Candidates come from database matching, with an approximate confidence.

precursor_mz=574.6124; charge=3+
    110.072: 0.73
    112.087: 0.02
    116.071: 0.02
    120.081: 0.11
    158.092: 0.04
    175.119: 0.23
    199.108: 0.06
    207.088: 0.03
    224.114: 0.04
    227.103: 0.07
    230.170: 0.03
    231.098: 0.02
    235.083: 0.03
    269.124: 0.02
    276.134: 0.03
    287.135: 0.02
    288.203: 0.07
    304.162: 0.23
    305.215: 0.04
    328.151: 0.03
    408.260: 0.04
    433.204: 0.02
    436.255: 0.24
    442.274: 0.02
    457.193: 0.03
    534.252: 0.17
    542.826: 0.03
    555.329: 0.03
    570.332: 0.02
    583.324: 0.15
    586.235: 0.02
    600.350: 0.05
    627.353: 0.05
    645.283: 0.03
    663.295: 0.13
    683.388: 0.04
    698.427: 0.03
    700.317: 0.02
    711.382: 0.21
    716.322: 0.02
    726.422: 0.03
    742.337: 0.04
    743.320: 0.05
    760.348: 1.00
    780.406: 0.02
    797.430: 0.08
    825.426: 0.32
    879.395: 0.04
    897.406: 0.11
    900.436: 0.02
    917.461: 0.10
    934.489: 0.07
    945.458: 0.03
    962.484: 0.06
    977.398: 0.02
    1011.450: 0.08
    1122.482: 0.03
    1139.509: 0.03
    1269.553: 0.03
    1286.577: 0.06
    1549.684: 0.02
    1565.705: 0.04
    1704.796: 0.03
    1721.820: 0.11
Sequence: [+304.2071]-MFQNHPETQ[+0.9840]ER
Confidence in the match: 99%
Modifications: a TMTpro tag on the N-terminus and deamidation on Q9
Chemical formula: C67[13C]7H113N19[15N]2O24S
Error: -0.6 ppm
Intensity explained: 86%
Backbone bonds with an ion: 10 of 10
Protein match: Myoglobin (MB, A0A9F2N9H4)
Position in protein: 33-43
Taxon: Python bivittatus
Precursor neutral mass: 1720.815 Da
Marked peaks:
m/z 175.119: y1
m/z 304.162: y2
m/z 433.204: y3
m/z 534.252: y4
m/z 663.295: y5
m/z 760.348: y6
m/z 897.406: y7
m/z 1011.450: y8
m/z 1139.509: y9
m/z 1286.577: y10
m/z 436.255: b1
m/z 583.324: b2
m/z 711.382: b3
m/z 825.426: b4
m/z 962.484: b5
m/z 158.092: y1-NH3
m/z 287.135: y2-NH3
m/z 645.283: y5-H2O
m/z 742.337: y6-H2O
m/z 743.320: y6-NH3
m/z 879.395: y7-H2O
m/z 1122.482: y9-NH3
m/z 1269.553: y10-NH3
m/z 945.458: b5-NH3
m/z 408.260: a1
m/z 555.329: a2
m/z 683.388: a3
m/z 797.430: a4
m/z 934.489: a5
m/z 1721.820: precursor
m/z 199.108: int(PE-CO)
m/z 227.103: int(PE)
m/z 231.098: int(ET)
m/z 276.134: int(FQ)
m/z 328.151: int(PET)
m/z 457.193: int(PETQ[+0.9840])
m/z 586.235: int(PETQ[+0.9840]E)
m/z 110.072: imm(H)
m/z 112.087: imm(R-NH3)
m/z 120.081: imm(F)
m/z 305.215: intact tag

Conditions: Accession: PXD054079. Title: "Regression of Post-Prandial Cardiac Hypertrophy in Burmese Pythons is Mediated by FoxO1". Sample origin: Python bivittatus. Protease: trypsin. Run on Q Exactive HF-X. Charge deconvolution was applied to those fragments whose charge was readable.